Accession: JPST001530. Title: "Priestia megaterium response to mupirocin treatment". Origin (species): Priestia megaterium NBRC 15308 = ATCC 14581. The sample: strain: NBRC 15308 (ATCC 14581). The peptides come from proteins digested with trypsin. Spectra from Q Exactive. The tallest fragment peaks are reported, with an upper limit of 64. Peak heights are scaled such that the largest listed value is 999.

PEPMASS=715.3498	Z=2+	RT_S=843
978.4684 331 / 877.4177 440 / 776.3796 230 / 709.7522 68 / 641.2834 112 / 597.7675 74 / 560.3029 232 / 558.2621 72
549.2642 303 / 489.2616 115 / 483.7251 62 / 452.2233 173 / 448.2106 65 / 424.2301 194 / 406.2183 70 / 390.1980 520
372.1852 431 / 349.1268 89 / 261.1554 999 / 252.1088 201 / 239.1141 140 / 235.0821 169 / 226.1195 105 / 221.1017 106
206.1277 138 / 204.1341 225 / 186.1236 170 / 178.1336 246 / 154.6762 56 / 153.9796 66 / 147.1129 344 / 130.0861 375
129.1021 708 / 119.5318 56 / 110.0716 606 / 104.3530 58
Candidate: LSNHTTSEAVEGGK
Reliability: 99%
Theoretical neutral mass: 1428.6845 Da
Mass error: +0.4 ppm
Cleavages seen: 10 of 13
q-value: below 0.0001
Protein match: Chemotaxis protein (BG04_4857, A0A0B6AZU4)
Measured neutral mass: 1428.685 Da
Matched peaks: Imm-H = 110.0716, y1-H2O = 129.1021, y1-NH3 = 130.0861, y1 = 147.1129, y2-H2O = 186.1236, y2 = 204.1341, internal HT-H2O = 221.1017, internal HT = 239.1141, internal NH = 252.1088, y3 = 261.1554, y4-H2O = 372.1852, y4 = 390.1980, a4 = 424.2301, b4 = 452.2233, y5 = 489.2616, y11-H2O(2+) = 549.2642, y11(2+) = 558.2621, y6 = 560.3029, y8 = 776.3796, y9 = 877.4177, y10 = 978.4684